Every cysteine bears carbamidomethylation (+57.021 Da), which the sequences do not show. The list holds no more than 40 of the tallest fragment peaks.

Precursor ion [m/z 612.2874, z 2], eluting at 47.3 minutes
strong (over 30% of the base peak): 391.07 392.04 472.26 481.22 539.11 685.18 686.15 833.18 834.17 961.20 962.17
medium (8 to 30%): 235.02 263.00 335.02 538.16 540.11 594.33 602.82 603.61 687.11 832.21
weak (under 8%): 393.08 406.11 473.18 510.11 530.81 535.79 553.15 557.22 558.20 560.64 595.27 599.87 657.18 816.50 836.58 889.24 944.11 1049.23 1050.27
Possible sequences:
1. YVQFFFGCR | 99%
Mods: only the fixed ones; Monoisotopic mass: 1222.5593 Da; Mass error: +0.7 ppm; Share of listed intensity explained: 86%; Bonds covered: 8 of 8; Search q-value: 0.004; Specificity: one end was not made by the enzyme; Residues whose order the peaks leave open: none
Fragment assignments: a2+ = 235.02 | b2+ = 263.00 | y2+ = 335.02 | b3+ = 391.07 | y3+ = 392.04 | y3+ isotope = 393.08 | y7++ = 481.22 | a4+ = 510.11 | y8++ = 530.81 | b4+ = 538.16 | y4+ = 539.11 | y4+ isotope = 540.11 | parent-H2O++ = 602.82 | a5+ = 657.18 | b5+ = 685.18 | y5+ = 686.15 | y5+ isotope = 687.11 | b6+ = 832.21 | y6+ = 833.18 | y6+ isotope = 834.17 | b7+ = 889.24 | y7+ = 961.20 | y7+ isotope = 962.17 | b8+ = 1049.23 | b8+ isotope = 1050.27

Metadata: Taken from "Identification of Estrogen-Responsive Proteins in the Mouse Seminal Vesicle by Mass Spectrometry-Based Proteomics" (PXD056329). The sample derives from Mus musculus. Sample details: strain: CD-1; material: seminal vesicle; health: orchidectomized; treatment: vehicle (corn oil); time: 5 days daily injection, 24 h after last dose. The digest was prepared with trypsin. Instrument of acquisition: LTQ Orbitrap Velos. The fragment scans are low resolution (about ±0.5 m/z).